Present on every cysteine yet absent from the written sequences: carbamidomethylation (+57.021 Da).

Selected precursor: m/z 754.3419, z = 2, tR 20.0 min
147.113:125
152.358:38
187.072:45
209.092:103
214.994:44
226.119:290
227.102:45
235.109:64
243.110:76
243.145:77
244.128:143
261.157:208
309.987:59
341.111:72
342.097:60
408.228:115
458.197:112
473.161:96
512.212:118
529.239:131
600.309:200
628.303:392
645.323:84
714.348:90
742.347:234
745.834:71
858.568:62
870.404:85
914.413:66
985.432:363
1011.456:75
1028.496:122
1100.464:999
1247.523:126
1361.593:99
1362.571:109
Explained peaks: 147.113 y1 +K, 261.157 y2 +N, 408.228 y3 +F, 187.072 b2 +AD, 458.197 b4 +RD, 529.239 b5 +A, 628.303 b6 +V, 742.347 b7 +N, 870.404 b8 +Q, 985.432 b9 +D, 1100.464 b10 +D, 1247.523 b11 +F, 1361.593 b12 +N, 243.145 y2-H2O, 244.128 y2-NH3, 512.212 b5-NH3, 600.309 a6, 714.348 a7, 745.834 precursor-NH3++, 243.110 internal NQ, 473.161 internal NQDD
Best candidate: ADRDAVNQDDFNK
P(correct): 99%
Other contenders: none in contention
Elemental formula: C61H94N20O25 | Calculated mass: 1506.6699 Da | Mass error: -0.4 ppm | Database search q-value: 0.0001 | From protein: AAA+ ATPase domain-containing protein (MMYC01_206304, A0A175VXN5) | Residues: 765-777 | Measured neutral mass: 1506.669 Da | Order not fixed by the main ion series: A1-D2, R3-D4

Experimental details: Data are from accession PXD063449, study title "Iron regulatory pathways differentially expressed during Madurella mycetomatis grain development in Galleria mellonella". Species of origin: Madurella mycetomatis. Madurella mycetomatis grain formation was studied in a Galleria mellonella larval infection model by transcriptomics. enzyme=trypsin. Run on Q Exactive, fragmented with HCD.